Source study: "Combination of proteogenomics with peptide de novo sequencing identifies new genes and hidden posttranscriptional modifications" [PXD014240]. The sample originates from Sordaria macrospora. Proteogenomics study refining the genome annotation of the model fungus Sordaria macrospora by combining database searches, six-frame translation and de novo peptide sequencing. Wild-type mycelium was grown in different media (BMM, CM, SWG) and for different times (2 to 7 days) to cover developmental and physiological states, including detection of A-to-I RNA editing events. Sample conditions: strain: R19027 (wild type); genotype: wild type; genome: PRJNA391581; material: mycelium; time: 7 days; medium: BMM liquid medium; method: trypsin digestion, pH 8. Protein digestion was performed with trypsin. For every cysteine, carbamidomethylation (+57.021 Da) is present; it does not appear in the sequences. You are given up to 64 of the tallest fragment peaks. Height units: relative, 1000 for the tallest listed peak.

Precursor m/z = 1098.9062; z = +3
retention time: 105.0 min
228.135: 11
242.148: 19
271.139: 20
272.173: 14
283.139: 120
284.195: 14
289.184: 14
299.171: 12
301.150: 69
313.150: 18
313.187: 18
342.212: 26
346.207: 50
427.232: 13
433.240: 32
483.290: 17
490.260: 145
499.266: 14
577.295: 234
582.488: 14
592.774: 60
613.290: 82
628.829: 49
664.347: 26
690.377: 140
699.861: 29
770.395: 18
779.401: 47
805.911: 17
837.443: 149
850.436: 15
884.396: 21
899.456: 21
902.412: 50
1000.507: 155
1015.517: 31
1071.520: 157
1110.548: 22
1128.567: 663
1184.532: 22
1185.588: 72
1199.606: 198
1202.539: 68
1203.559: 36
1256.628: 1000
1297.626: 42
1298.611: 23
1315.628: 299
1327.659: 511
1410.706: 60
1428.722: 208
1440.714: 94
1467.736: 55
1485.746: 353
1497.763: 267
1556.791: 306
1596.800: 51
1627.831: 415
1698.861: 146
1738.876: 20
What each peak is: y3 at 289.184; y4 at 346.207; y5 at 433.240; y6 at 490.260; y7 at 577.295; y8 at 690.377; y9 at 837.443; y10 at 1000.507; y12 at 1128.567; y13 at 1199.606; y14 at 1256.628; y15 at 1327.659; y17 at 1497.763; b3 at 301.150; b6 at 613.290; b14 at 1315.628; b15 at 1428.722; b16 at 1485.746; b17 at 1556.791; b18 at 1627.831; b19 at 1698.861; y12-H2O at 1110.548; y33-NH3²⁺ at 1440.714; b3-H2O at 283.139; b13-H2O at 1184.532; b14-H2O at 1297.626; b14-NH3 at 1298.611; b15-H2O at 1410.706; b16-H2O at 1467.736; int AVG at 228.135; int LGA at 242.148; int GAAA at 271.139; int LLG at 284.195; int AAVG at 299.171; int QPS at 313.150; int LGAA at 313.187
Sequence: ATQPSQGGSSSTILLGAAAVGIAGAGAYFLSGSGAAK
Posterior probability: 0.99
Alternatives: none
Modified residues: none | Precursor error: +2.3 ppm | Intensity explained: 87% | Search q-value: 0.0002 | Taxon: Sordaria macrospora | Residues the ladder does not order: A1-Q3, P4-Q6, G7-L14, G21-I22, G26-A27, A35-K37